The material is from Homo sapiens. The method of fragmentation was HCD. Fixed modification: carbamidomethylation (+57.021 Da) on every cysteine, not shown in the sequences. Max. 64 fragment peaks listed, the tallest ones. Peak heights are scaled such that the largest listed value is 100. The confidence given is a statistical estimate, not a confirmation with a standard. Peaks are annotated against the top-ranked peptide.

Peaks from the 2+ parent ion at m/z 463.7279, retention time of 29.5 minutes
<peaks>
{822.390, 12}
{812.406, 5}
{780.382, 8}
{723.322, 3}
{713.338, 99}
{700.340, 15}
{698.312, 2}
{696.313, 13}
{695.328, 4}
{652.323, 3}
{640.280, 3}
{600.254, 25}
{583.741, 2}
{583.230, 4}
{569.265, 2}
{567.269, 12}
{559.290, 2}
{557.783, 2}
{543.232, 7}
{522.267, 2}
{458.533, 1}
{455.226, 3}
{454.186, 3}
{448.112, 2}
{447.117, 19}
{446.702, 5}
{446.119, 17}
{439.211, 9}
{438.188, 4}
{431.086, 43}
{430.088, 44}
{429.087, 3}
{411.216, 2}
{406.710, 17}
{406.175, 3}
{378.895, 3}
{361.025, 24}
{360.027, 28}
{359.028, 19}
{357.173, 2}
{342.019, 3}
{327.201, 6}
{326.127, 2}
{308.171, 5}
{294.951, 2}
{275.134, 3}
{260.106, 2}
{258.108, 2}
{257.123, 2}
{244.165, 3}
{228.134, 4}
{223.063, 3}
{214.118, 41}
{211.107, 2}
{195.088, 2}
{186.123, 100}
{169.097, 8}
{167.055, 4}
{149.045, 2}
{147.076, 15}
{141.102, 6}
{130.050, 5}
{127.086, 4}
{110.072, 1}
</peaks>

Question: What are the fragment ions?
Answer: 110.072: imm. H, 130.050: y1-NH3, 147.076: y1, 186.123: a2, 195.088: int(GH), 214.118: b2, 257.123: y2-H2O, 258.108: y2-NH3, 260.106: int(MQ), 275.134: y2, 308.171: int(LGH), 326.127: int(GHM), 327.201: b3, 357.173: y6^2, 406.175: y3, 406.710: y7^2, 439.211: int(LGHM), 454.186: int(GHMQ), 543.232: y4, 583.230: y5-NH3, 600.254: y5, 652.323: b6, 696.313: y6-NH3, 713.338: y6, 780.382: b7, 812.406: y7

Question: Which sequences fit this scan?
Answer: NVLGHMQQ (99%)

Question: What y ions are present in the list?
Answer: y1, y2, y3, y4, y5, y6 and y7.

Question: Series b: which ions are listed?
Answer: b2, b3, b6 and b7.